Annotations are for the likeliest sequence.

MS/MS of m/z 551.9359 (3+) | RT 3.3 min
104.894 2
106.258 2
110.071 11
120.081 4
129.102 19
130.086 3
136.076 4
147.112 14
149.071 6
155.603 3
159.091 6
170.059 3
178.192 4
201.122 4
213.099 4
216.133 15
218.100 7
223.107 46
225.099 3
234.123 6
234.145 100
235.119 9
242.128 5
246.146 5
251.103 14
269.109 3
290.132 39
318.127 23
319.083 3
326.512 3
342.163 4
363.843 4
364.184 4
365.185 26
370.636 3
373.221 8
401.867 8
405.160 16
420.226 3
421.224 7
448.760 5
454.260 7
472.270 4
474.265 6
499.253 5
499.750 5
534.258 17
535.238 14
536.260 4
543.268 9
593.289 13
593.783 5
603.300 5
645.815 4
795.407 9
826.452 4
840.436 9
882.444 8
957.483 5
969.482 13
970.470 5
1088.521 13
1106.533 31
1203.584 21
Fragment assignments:
y3 +PTR	373.221
y4 +T	474.265
y7 +PSH	795.407
y8 +S	882.444
y9 +S	969.482
y10 +H	1106.533
y11 +P	1203.584
y12++ +S	645.815
b2 +SY	251.103
b3 +I	364.184
y10-H2O	1088.521
y11-H2O++	593.289
y11-NH3++	593.783
a2	223.107
imm H	110.071
imm Y	136.076
Candidates, best first:
1) SYISPHSSPSHTPTR: confident, 99%
Monoisotopic mass: 1652.7907 Da; Mass error: -2.9 ppm; Matched intensity: 31%; Bonds covered: 9 of 14; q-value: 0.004; Observed mass: 1652.786 Da; Order taken from the database: S1-Y2, P9-H11, P13-R15

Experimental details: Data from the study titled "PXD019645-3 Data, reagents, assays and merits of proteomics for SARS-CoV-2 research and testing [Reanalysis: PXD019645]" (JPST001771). Conditions of this sample: material: cells. The sample was digested using trypsin. The experiment used Orbitrap Fusion Lumos as its mass spectrometer.